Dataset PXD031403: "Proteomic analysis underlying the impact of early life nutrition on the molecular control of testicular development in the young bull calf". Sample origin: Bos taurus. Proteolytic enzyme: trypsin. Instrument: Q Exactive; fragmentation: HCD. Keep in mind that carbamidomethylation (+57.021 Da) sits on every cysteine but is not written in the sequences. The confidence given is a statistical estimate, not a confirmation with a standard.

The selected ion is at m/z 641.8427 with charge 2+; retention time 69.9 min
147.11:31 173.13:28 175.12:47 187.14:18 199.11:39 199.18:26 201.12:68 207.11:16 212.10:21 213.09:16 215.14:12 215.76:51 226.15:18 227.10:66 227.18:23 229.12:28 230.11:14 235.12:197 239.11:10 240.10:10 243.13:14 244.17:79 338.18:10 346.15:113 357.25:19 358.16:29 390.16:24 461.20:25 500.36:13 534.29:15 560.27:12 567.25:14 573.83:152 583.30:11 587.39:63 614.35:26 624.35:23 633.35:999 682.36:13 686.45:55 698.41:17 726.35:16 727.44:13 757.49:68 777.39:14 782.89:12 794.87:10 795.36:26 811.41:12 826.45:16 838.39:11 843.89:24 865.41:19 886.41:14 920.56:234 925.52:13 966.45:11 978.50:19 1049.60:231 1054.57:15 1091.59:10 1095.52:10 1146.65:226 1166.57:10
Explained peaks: 147.11 [y1]; 244.17 [y2]; 357.25 [y3]; 698.41 [y6]; 826.45 [y7]; 925.52 [y8]; 1054.57 [y9]; 229.12 [b2]; 358.16 [b3]; 226.15 [y2-H2O]; 624.35 [y5-NH3]; 560.27 [b10-NH3^2]; 201.12 [a2]
Possible sequences:
1) DIEVQGFHIPK, probability 0.90
Modified residues: none | Calculated monoisotopic mass: 1281.6717 Da | Bond coverage: 7 of 10 | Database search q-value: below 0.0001 | Observed mass: 1281.671 Da
Likely interfering peptide: HPEYAVSVLLR (2+), giving 175.12 [y1]; 235.12 [b2]; 500.36 [y4]; 587.39 [y5]; 686.45 [y6]; 757.49 [y7]; 920.56 [y8]; 1049.60 [y9]; 1146.65 [y10]